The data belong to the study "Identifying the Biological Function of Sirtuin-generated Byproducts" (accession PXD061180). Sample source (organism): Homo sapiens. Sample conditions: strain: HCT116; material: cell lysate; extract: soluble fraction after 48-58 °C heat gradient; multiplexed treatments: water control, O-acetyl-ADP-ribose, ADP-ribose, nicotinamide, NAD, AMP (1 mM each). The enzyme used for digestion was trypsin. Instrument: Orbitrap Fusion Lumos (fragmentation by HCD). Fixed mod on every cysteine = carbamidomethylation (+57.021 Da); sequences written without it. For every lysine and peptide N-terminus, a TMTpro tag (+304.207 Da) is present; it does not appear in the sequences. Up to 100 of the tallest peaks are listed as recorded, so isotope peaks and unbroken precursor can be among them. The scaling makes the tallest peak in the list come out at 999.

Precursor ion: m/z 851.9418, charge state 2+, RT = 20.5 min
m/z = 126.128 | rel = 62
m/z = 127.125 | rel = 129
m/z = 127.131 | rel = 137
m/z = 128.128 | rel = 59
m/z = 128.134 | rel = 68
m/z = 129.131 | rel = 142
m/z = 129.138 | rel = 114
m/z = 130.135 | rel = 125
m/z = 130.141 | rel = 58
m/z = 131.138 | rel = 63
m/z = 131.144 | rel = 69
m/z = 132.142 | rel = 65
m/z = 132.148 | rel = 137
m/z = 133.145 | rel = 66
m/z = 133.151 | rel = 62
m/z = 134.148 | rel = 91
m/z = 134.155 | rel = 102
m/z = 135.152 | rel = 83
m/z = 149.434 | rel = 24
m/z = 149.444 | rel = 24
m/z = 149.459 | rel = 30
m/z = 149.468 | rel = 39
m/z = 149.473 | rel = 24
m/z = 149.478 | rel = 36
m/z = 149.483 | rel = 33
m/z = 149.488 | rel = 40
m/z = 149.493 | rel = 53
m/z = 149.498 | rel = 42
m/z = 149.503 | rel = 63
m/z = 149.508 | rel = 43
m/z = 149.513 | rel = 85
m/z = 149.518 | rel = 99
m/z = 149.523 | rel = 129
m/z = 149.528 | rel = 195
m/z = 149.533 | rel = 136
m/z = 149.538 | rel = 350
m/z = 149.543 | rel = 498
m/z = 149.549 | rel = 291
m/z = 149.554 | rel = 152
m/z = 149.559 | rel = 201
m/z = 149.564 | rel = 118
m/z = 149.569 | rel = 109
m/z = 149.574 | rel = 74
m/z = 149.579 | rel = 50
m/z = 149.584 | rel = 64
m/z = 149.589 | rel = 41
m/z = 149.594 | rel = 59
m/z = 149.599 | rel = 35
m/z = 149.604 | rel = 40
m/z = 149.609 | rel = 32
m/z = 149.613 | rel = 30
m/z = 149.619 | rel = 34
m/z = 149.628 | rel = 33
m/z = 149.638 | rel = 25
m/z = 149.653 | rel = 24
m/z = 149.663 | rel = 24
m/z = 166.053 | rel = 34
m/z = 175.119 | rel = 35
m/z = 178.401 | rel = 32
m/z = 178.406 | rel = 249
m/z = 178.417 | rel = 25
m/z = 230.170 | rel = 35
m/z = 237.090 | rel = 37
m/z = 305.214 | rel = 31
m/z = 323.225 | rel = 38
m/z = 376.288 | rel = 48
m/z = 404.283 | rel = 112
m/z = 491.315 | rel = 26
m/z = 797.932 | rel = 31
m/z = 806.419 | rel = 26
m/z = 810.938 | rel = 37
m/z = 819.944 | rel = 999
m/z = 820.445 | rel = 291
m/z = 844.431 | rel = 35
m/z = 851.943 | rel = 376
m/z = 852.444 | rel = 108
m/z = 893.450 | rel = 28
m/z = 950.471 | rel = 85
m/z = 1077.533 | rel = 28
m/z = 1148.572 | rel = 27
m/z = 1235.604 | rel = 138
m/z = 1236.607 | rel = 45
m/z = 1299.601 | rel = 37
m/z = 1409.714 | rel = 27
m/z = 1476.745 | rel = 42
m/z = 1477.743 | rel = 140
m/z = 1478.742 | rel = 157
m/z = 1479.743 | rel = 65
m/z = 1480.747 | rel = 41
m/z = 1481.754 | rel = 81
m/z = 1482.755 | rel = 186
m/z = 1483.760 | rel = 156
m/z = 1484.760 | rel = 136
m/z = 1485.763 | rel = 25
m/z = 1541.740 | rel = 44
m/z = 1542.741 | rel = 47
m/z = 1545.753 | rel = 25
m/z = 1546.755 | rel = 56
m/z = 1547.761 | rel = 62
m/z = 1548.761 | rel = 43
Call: VSATM[Oxidation]SGVTTCLR
Confidence: probable, 85%
PTMs: oxidation on M5
Calculated mass: 1701.8714 Da
Bond coverage: 5 of 12
Precursor neutral mass: 1701.869 Da
Termini: one end was not made by the enzyme
What each peak is:
- prec-CH4SO²⁺, 819.944
- prec²⁺, 851.943
- prec-CH4SO²⁺ iso1, 820.445
- reporter, 129.131
- y12-CH4SO, 1235.604
- reporter, 127.131
- reporter, 132.148
- reporter, 127.125
- reporter, 130.135
- reporter, 129.138
- b1, 404.283
- prec²⁺ iso1, 852.444
- reporter, 134.155
- reporter, 134.148
- reporter, 135.152
- reporter, 131.144
- reporter, 128.134
- reporter, 133.145
- reporter, 132.142
- reporter, 131.138
- reporter, 126.128
- reporter, 133.151
- reporter, 128.128
- reporter, 130.141
- a1, 376.288
- y12-CH4SO iso1, 1236.607
- y12, 1299.601
- y1, 175.119
- whole tag, 305.214
- y10-CH4SO, 1077.533
- y8, 893.450
- y11-CH4SO, 1148.572
- y7, 806.419
- b2, 491.315